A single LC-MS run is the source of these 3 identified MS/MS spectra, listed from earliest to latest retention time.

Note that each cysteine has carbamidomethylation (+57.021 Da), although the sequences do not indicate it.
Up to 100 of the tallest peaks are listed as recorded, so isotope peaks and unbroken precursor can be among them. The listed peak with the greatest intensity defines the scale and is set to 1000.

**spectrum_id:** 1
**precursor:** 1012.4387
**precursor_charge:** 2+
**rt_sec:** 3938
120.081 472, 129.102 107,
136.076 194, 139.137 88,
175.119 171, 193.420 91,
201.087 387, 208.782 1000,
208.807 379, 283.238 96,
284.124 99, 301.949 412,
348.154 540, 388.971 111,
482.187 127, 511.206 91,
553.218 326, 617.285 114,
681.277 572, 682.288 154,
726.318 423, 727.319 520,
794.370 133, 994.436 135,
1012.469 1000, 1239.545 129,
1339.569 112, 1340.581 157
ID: AEFYTATDEEAIQACM(+15.99)R via the M+2 peak
Posterior probability: 99%
Runners-up: none
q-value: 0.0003
Explained peaks: 175.119 (y1), 482.187 (y3), 553.218 (y4), 681.277 (y5), 794.370 (y6), 994.436 (y8), 1339.569 (y11), 201.087 (b2), 348.154 (b3), 617.285 (y5-64), 120.081 (Imm-F), 136.076 (Imm-Y), 1340.581 (y11 isotope)

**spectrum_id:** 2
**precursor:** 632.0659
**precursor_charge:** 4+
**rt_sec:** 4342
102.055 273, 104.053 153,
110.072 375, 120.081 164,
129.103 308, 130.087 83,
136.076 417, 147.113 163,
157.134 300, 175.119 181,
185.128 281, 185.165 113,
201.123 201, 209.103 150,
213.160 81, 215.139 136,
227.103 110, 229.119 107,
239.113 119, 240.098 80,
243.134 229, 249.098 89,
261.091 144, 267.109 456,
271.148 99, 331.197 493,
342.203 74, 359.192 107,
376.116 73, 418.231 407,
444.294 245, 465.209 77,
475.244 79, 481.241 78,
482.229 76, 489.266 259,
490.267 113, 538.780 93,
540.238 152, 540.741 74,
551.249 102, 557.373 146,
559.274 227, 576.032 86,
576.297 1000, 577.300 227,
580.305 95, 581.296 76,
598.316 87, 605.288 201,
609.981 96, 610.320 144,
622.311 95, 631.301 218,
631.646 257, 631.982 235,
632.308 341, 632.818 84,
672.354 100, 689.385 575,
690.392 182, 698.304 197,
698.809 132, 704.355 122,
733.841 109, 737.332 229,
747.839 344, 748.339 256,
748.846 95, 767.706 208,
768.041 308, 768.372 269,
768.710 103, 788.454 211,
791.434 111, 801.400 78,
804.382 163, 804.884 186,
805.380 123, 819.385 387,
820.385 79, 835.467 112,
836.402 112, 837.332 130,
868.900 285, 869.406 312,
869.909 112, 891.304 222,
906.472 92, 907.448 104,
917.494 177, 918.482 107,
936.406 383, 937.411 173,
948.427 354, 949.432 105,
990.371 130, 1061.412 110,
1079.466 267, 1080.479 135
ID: HEPTNEEVKSDEVIEVLSASPSK via the M+1 peak
Posterior probability: 99%
Runners-up: none
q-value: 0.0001
Explained peaks: 147.113 (y1), 331.197 (y3), 418.231 (y4), 489.266 (y5), 576.297 (y6), 689.385 (y7), 788.454 (y8), 917.494 (y9), 267.109 (b2), 465.209 (b4), 837.332 (b7), 936.406 (b8), 698.304 (b12(2+)), 747.839 (b13(2+)), 804.382 (b14(2+)), 868.900 (b15(2+)), 129.103 (y1-18), 130.087 (y1-17), 559.274 (y6-17), 672.354 (y7-17), 249.098 (b2-18), 239.113 (a2), 185.165 (VI-28 internal), 201.123 (LS internal), 213.160 (VI internal), 215.139 (IE-28 internal), 227.103 (EP internal), 229.119 (EV internal), 243.134 (IE internal), 342.203 (EVI internal), 359.192 (LSAS internal), 102.055 (Imm-E), 110.072 (Imm-H), 490.267 (y5 isotope), 577.300 (y6 isotope), 690.392 (y7 isotope), 698.809 (b12(2+) isotope), 748.339 (b13(2+) isotope), 748.846 (b13(2+) 2nd isotope), 804.884 (b14(2+) isotope), 805.380 (b14(2+) 2nd isotope), 869.406 (b15(2+) isotope), 869.909 (b15(2+) 2nd isotope), 937.411 (b8 isotope)

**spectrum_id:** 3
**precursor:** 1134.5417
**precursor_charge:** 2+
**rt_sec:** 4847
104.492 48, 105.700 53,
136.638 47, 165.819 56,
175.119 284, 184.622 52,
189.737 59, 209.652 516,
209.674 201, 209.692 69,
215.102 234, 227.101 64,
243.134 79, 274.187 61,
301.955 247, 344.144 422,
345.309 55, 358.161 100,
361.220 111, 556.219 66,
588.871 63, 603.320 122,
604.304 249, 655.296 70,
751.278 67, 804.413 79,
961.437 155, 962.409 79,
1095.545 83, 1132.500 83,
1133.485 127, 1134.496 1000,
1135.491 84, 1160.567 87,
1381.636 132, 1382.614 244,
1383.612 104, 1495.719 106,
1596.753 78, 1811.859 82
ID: VDEISQTIDSDNFTVQN(+0.98)SVR
Posterior probability: 85%
Runners-up: VDEISQTIDSDNFTVQ(+0.98)NSVR - 10%
Precursor error: +5.9 ppm
Explained peaks (best match): 175.119 (y1), 274.187 (y2), 361.220 (y3), 604.304 (y5), 804.413 (y7), 1382.614 (y12), 1495.719 (y13), 1596.753 (y14), 1811.859 (y16), 215.102 (b2), 344.144 (b3), 655.296 (b6-17), 243.134 (EI internal), 358.161 (DEI internal), 1383.612 (y12 isotope)

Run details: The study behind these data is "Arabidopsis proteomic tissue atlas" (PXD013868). Species sampled: Arabidopsis thaliana. Cleavage enzyme: trypsin. The instrument was Q Exactive HF, and the fragmentation method was HCD.